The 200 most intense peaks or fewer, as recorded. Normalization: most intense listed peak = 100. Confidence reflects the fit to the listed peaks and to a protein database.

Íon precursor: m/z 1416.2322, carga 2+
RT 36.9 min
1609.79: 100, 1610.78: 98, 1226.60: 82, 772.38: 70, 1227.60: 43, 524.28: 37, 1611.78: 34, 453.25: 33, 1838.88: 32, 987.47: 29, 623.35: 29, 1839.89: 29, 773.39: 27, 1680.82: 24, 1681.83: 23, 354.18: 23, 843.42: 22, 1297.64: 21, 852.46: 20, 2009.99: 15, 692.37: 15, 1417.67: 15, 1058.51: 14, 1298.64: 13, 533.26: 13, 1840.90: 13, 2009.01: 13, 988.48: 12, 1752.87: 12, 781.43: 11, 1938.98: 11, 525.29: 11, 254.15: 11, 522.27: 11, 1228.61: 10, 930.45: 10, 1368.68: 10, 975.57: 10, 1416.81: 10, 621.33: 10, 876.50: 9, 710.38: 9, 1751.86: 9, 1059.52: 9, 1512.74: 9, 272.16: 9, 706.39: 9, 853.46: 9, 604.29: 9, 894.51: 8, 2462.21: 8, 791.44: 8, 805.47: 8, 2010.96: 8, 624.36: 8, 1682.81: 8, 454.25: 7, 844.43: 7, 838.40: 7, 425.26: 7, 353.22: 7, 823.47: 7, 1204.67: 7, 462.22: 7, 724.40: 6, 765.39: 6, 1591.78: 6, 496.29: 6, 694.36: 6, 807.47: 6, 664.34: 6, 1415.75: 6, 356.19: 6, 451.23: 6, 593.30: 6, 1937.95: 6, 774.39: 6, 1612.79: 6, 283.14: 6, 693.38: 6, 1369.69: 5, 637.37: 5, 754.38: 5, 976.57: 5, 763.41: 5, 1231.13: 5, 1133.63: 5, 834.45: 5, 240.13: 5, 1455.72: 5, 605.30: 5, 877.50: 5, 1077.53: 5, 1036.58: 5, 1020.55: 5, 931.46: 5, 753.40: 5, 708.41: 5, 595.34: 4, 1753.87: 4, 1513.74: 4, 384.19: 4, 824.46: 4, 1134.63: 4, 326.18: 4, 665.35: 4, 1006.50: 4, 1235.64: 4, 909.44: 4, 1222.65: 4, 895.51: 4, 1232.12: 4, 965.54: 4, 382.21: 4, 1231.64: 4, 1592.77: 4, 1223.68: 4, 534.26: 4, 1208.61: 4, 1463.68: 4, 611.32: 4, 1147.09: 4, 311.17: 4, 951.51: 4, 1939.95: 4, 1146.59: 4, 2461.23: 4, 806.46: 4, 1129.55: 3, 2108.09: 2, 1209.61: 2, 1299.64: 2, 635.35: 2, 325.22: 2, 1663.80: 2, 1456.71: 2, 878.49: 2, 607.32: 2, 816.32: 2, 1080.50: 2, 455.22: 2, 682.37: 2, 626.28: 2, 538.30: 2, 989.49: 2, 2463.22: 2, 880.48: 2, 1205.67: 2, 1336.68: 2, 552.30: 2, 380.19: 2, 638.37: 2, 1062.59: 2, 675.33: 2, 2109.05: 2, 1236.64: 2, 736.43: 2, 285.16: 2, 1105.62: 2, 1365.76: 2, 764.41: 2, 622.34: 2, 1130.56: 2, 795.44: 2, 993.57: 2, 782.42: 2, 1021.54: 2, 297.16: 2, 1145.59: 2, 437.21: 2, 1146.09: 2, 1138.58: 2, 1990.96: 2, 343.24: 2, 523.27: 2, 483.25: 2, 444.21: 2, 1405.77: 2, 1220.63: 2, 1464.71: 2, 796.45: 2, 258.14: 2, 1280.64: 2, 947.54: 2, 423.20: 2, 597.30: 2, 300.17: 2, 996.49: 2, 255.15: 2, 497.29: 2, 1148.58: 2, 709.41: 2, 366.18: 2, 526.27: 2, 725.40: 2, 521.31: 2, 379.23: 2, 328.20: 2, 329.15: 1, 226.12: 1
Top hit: LASVPAGGAVAVSAAPGSAAPAAGSAPAAAE(+57.02)EK (prob. 40%) / LASVPAGGAVAVSAAPGSAAPAAGSAPAAAEE(+57.02)K (prob. 30%)
Same sequence; the site is what is uncertain.
Peak annotations for the leading candidate: 462.22 y3+, 533.26 y4+, 604.29 y5+, 675.33 y6+, 772.38 y7+, 843.42 y8+, 930.45 y9+, 987.47 y10+, 1058.51 y11+, 1129.55 y12+, 1226.60 y13+, 1297.64 y14+, 1368.68 y15+, 1455.72 y16+, 1512.74 y17+, 1609.79 y18+, 1680.82 y19+, 1751.86 y20+, 1838.88 y21+, 1937.95 y22+, 2009.01 y23+, 2461.23 y29+, 1231.13 y29++, 1280.64 y30++, 272.16 b3+, 724.40 b9+, 823.47 b10+, 894.51 b11+, 993.57 b12+, 258.14 y2-H2O+, 444.21 y3-H2O+, 754.38 y7-H2O+, 1591.78 y18-H2O+, 1663.80 y19-NH3+, 1990.96 y23-H2O+, 996.49 y23-NH3++, 254.15 b3-H2O+, 353.22 b4-H2O+, 521.31 b6-H2O+, 635.35 b8-H2O+, 706.39 b9-H2O+, 876.50 b11-H2O+, 975.57 b12-H2O+, 1062.59 b13-H2O+, 1133.63 b14-H2O+, 1204.67 b15-H2O+, 226.12 internal PAG, 240.13 internal AAP, 283.14 internal PAGG, 285.16 internal GGAV, 297.16 internal AAPG, 311.17 internal AAPA, 329.15 internal AAE(+57.02), 354.18 internal PAGGA, 384.19 internal PGSAA, 453.25 internal PAGGAV, 455.22 internal PAAGSA, 626.28 internal PAAAE(+57.02)E, 255.15 b3-H2O+ 13C, 454.25 internal PAGGAV 13C, 534.26 y4+ 13C, 605.30 y5+ 13C, 725.40 b9+ 13C, 773.39 y7+ 13C, 774.39 y7+ 13C2, 824.46 b10+ 13C, 844.43 y8+ 13C, 877.50 b11-H2O+ 13C, 895.51 b11+ 13C, 931.46 y9+ 13C, 976.57 b12-H2O+ 13C, 988.48 y10+ 13C, 989.49 y10+ 13C2, 1059.52 y11+ 13C, 1134.63 b14-H2O+ 13C, 1205.67 b15-H2O+ 13C, 1227.60 y13+ 13C, 1228.61 y13+ 13C2, 1231.64 y29++ 13C, 1298.64 y14+ 13C, 1299.64 y14+ 13C2, 1369.69 y15+ 13C, 1456.71 y16+ 13C, 1513.74 y17+ 13C, 1592.77 y18-H2O+ 13C, 1610.78 y18+ 13C, 1611.78 y18+ 13C2, 1612.79 y18+ 13C3, 1681.83 y19+ 13C, 1752.87 y20+ 13C, 1753.87 y20+ 13C2, 1839.89 y21+ 13C, 1840.90 y21+ 13C2, 2462.21 y29+ 13C, 2463.22 y29+ 13C2

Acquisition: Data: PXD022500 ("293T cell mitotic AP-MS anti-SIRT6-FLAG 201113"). The sample was prepared from Homo sapiens. Digestion enzyme: trypsin. Fragmentation: HCD; instrument: Q Exactive HF.